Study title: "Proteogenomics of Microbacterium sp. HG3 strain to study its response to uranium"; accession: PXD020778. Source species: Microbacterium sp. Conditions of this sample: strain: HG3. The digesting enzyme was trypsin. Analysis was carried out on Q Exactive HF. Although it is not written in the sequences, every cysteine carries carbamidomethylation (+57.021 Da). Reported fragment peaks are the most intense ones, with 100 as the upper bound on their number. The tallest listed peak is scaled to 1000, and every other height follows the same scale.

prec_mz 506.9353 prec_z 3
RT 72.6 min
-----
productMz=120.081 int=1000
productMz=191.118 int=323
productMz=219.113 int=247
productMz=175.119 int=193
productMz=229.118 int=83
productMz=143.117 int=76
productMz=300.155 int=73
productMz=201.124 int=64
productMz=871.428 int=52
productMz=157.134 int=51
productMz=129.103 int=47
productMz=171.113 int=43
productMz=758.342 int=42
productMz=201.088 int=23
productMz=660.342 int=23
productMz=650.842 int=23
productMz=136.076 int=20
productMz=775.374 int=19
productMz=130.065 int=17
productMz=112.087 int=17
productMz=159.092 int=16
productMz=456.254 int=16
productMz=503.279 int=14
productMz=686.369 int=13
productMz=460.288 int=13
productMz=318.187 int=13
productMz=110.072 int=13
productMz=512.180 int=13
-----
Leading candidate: FAVEALIDEARER
How sure: 0.99
PTMs: none | Calculated monoisotopic mass: 1517.7838 Da | Error: +0.2 ppm | Intensity explained: 91% | Backbone bonds with an ion: 6 of 12 | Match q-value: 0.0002 | Neutral mass: 1517.784 Da
Marked peaks:
  112.09 Imm-R-NH3
  120.08 Imm-F
  143.12 AV-CO internal
  171.11 AV internal
  175.12 y1
  191.12 a2
  201.09 EA internal
  201.12 VE-CO internal
  219.11 b2
  229.12 VE internal
  300.16 AVE internal
  318.19 b3
  650.84 y11++
  660.34 y5
  686.37 y12++
  758.34 y6-NH3
  775.37 y6
  871.43 y7-NH3